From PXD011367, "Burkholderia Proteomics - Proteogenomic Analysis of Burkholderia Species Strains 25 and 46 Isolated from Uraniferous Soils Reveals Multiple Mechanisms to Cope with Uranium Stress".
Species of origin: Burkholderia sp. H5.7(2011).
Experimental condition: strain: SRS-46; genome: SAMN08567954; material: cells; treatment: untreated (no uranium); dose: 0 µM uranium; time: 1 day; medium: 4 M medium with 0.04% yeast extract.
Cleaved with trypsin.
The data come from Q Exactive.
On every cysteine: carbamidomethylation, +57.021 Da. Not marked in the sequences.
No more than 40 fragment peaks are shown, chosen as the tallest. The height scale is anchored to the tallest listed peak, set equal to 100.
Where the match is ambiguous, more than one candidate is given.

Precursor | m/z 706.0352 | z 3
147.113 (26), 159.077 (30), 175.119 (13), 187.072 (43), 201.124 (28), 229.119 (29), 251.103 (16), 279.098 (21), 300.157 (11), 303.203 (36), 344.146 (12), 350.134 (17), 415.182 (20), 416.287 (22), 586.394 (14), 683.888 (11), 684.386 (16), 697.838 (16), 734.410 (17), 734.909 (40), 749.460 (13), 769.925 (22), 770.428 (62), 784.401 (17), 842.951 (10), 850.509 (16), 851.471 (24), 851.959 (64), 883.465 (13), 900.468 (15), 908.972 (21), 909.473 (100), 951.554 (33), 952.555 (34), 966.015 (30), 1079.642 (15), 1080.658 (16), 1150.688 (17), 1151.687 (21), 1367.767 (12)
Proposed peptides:
1) ADIDYATSEAKTTYGIIGVK (99%)
Modified residues: none
Molecular formula: C94H150N22O33
Calculated mass: 2115.0736 Da
Intensity explained: 59%
Backbone bonds with an ion: 15 of 19
Neutral mass: 2115.084 Da
Residues whose order the peaks leave open: A1-D2, S8-E9, G15-I16, G18-V19
Ions assigned:
b2 187.072
y3 303.203
y9 iso1 952.555
y9 951.554
a2 159.077
internal DI 229.119
internal DI-CO 201.124
y1 147.113
y15^2 769.925
y4 416.287
y17^2 908.972
y11 iso1 1151.687
internal DY 279.098
b4 415.182
y14^2 734.410
internal DYA 350.134
y11 1150.688
y13^2 iso1 684.386
internal DY-CO 251.103
y8 850.509
y10 1079.642
y17-NH3^2 900.468
y6 586.394
y7 749.460
internal DID 344.146
b3 300.157
y13^2 683.888
y16-NH3^2 842.951